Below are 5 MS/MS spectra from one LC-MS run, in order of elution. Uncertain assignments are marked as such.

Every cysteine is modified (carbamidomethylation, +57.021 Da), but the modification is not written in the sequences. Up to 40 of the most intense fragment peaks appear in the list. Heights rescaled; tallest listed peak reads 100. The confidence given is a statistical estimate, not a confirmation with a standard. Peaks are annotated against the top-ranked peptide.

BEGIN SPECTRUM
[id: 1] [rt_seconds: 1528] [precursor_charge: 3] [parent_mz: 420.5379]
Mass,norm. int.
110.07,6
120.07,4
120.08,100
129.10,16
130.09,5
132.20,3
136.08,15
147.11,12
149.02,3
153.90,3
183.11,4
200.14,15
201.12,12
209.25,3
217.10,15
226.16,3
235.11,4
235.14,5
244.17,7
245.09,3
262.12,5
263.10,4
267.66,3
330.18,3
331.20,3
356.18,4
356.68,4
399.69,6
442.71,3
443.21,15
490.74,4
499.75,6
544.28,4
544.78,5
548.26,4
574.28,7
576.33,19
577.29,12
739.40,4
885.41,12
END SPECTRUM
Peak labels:
mz,ion
147.11,y1+
244.17,y2+
331.20,y3+
574.28,y5+
356.18,y6++
399.69,y7++
885.41,y8+
443.21,y8++
499.75,y9++
262.12,b2+
129.10,y1-H2O+
130.09,y1-NH3+
226.16,y2-H2O+
490.74,y9-H2O++
245.09,b2-NH3+
548.26,b10-H2O++
183.11,IS-H2O internal
201.12,IS internal
110.07,imm(H)
120.08,imm(F)
Proposed sequence: FNISSHN[+0.9840]QSPK
Estimated confidence: 60%
Could also be: FNISSHNQ[+0.9840]SPK [40%]
Protein match: Anaphase-promoting complex subunit 1 (ANAPC1, Q9H1A4) | Residues: 369-379

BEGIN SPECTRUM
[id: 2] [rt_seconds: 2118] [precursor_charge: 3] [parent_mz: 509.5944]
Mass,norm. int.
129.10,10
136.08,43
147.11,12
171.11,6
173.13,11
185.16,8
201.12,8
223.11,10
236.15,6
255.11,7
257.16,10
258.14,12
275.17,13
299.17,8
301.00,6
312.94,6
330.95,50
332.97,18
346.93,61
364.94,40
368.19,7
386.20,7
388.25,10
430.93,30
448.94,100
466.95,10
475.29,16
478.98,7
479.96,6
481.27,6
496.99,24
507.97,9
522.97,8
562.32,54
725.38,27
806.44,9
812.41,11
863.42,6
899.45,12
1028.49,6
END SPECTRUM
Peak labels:
mz,ion
147.11,y1+
275.17,y2+
388.25,y3+
475.29,y4+
562.32,y5+
725.38,y6+
812.41,y7+
899.45,y8+
1028.49,y9+
171.11,b2+
299.17,b3+
386.20,b4+
129.10,y1-H2O+
257.16,y2-H2O+
258.14,y2-NH3+
368.19,b4-H2O+
481.27,b5-H2O+
136.08,imm(Y)
Proposed sequence: LGQSIESSYSSIQK
Estimated confidence: 99%
Could also be: none
Backbone bonds with an ion: 12 of 13 | Protein match: Anaphase-promoting complex subunit 4 (ANAPC4, Q9UJX5) | Residues: 333-346

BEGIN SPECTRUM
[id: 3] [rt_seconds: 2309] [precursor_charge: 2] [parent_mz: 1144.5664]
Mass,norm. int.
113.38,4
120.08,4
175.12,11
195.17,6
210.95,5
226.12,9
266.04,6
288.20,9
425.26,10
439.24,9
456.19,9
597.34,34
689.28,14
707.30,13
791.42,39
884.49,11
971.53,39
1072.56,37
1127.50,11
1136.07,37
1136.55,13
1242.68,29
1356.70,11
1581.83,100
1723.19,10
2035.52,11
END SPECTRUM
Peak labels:
mz,ion
175.12,y1+
288.20,y2+
425.26,y3+
597.34,y5+
884.49,y8+
971.53,y9+
1072.56,y10+
1242.68,y12+
1356.70,y13+
1581.83,y15+
791.42,y15++
707.30,b7+
689.28,b7-H2O+
1127.50,b11-H2O+
1136.07,parent-NH3++
226.12,PQ internal
120.08,imm(F)
Proposed sequence: FSEQGGTPQNVATSSSLTAHLR
Estimated confidence: 90%
Could also be: none
Backbone bonds with an ion: 10 of 21 | Protein match: Anaphase-promoting complex subunit 1 (ANAPC1, Q9H1A4) | Residues: 285-306

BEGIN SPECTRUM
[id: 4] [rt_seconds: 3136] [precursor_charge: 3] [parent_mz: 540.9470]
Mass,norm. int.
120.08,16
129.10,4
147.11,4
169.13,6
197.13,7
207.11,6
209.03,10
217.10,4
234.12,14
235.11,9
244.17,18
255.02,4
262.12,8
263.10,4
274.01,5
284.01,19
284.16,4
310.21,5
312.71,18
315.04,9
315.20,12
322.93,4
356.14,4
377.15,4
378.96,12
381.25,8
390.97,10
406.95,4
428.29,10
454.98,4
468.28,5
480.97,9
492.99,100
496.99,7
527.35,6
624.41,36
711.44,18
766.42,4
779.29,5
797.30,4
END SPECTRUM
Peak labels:
mz,ion
147.11,y1+
244.17,y2+
315.20,y3+
428.29,y4+
527.35,y5+
624.41,y6+
312.71,y6++
711.44,y7+
262.12,b2+
377.15,b3+
797.30,b7+
129.10,y1-H2O+
779.29,b7-H2O+
234.12,a2+
284.16,SPV internal
310.21,PVI internal
381.25,PVIA internal
120.08,imm(F)
Proposed sequence: NFDFEGSLSPVIAPK
Estimated confidence: 99%
Could also be: none
Backbone bonds with an ion: 10 of 14 | Protein match: Anaphase-promoting complex subunit 1 (ANAPC1, Q9H1A4) | Residues: 680-694

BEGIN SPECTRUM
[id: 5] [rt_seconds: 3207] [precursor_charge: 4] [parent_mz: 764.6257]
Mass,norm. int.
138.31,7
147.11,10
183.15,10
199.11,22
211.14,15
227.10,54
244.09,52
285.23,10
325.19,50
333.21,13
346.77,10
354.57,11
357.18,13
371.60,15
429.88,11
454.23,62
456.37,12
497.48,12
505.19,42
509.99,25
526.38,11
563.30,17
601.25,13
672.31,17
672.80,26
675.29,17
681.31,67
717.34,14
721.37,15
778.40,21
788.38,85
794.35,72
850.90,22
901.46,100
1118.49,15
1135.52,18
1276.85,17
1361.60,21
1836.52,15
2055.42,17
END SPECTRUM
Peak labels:
mz,ion
147.11,y1+
333.21,y3+
563.30,y5+
721.37,y7+
778.40,y8+
1135.52,y11+
1361.60,y13+
681.31,y13++
794.35,y15++
850.90,y16++
211.14,b2+
717.34,b6+
788.38,b7+
901.46,b8+
1118.49,y11-NH3+
672.31,y13-H2O++
672.80,y13-NH3++
183.15,a2+
199.11,PE-CO internal
227.10,PE internal
244.09,NE internal
325.19,PLN internal
357.18,LNE internal
454.23,PLNE internal
505.19,PYED internal
675.29,PYEDVA internal
Proposed sequence: LPYEDVAIPLNELPEPEQDNGGTTESVK isolated at M+1
Estimated confidence: 90%
Could also be: none
Backbone bonds with an ion: 13 of 27 | Protein match: Anaphase-promoting complex subunit 13 (ANAPC13, Q9BS18) | Residues: 24-51

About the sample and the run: The sample analysed here came from Homo sapiens. The digest was prepared with trypsin. Fragmented using HCD.